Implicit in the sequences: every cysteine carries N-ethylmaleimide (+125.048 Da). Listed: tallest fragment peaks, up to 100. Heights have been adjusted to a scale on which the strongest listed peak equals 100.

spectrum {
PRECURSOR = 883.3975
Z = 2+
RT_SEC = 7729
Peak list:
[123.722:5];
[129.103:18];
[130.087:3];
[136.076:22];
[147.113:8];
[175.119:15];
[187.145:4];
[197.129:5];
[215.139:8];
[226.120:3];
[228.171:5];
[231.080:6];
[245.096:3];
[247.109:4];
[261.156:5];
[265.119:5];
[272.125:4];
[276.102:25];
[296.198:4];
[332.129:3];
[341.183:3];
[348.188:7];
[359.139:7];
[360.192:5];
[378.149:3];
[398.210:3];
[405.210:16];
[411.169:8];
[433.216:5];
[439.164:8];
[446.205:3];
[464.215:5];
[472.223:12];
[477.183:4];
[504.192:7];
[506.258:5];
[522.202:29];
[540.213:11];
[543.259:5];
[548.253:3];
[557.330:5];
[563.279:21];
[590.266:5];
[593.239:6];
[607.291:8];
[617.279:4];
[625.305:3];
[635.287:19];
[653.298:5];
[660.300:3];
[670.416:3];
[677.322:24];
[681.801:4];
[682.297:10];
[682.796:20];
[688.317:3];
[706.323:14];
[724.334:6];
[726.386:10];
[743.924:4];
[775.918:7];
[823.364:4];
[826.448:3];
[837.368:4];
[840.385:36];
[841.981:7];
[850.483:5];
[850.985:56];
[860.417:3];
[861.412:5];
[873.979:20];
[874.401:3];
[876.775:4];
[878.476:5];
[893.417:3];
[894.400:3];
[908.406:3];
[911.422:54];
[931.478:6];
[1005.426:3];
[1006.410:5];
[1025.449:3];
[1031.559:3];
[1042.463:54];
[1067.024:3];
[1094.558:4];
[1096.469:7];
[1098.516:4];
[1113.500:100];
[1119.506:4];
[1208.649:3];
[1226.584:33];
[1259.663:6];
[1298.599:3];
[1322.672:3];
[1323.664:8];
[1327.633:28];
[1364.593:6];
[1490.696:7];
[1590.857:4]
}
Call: SGMYTIAMAYNGTGSNK
Estimated probability: 99%
Calculated monoisotopic mass: 1764.7811 Da | Mass error: -0.4 ppm | Cleavages seen: 14 of 16 | Neutral mass: 1764.780 Da
Assigned peaks: {"129.103": "y1-H2O", "130.087": "y1-NH3", "136.076": "imm(Y)", "147.113": "y1", "187.145": "int(TI-CO)", "197.129": "int(TI-H2O)", "215.139": "int(TI)", "247.109": "int(YT-H2O)", "261.156": "y2", "265.119": "int(YT)", "276.102": "b3", "348.188": "y3", "405.210": "y4", "411.169": "a4", "439.164": "b4", "506.258": "y5", "522.202": "b5-H2O", "540.213": "b5", "548.253": "y11-H2O++", "563.279": "y6", "625.305": "a6", "635.287": "b6-H2O", "653.298": "b6", "660.300": "y7-NH3", "677.322": "y7", "706.323": "b7-H2O", "724.334": "b7", "823.364": "y8-NH3", "837.368": "b8-H2O", "840.385": "y8", "874.401": "precursor-H2O++", "893.417": "y9-H2O", "894.400": "y9-NH3", "908.406": "b9-H2O", "911.422": "y9", "1042.463": "y10", "1096.469": "y11-NH3", "1113.500": "y11", "1226.584": "y12", "1327.633": "y13", "1490.696": "y14"}

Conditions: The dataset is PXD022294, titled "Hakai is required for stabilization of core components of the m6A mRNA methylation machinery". Sample species: Drosophila melanogaster. Conditions of this sample: strain: S2R+; material: cells; genotype: control knockdown (lacZ dsRNA). Proteins were cut into peptides with trypsin. Which instrument and fragmentation? Q Exactive Plus and HCD.